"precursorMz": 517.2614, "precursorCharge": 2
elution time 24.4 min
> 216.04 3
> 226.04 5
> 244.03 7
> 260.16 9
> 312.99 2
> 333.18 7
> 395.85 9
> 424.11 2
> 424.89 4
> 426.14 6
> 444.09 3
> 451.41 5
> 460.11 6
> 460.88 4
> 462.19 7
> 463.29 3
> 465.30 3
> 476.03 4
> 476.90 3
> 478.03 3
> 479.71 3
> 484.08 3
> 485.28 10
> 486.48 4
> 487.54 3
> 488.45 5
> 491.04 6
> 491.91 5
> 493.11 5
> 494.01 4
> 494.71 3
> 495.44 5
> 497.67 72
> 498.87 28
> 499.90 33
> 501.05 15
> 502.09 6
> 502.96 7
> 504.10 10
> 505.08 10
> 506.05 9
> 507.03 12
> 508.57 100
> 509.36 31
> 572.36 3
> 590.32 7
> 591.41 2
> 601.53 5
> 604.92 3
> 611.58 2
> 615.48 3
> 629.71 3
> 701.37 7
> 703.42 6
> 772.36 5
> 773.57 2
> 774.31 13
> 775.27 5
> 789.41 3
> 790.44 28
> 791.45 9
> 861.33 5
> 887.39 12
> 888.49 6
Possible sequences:
#1 NESLKEADK (99%)
Mods: none | Monoisotopic mass: 1032.5088 Da | Share of listed intensity explained: 37% | Bond coverage: 7 of 8 | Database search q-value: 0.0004 | Precursor neutral mass: 1032.508 Da | Order taken from the database: N1-E2
Fragment matches:
precursor-H2O²⁺: 508.57
y7: 790.44
b8: 887.39
y7 13C: 791.45
y7²⁺: 395.85
y3: 333.18
b2: 244.03
y4: 462.19
y5: 590.32
b6: 701.37
y6: 703.42
b8 13C: 888.49
b4-H2O: 426.14
b2-H2O: 226.04
b7: 772.36
a2: 216.04
y5 13C: 591.41

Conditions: Organisms in this study: Streptococcus agalactiae FSL S3-026 and Streptococcus dysgalactiae subsp. equisimilis SK1249. The peptides result from digestion with trypsin. The fragment scans are low resolution (about ±0.5 m/z).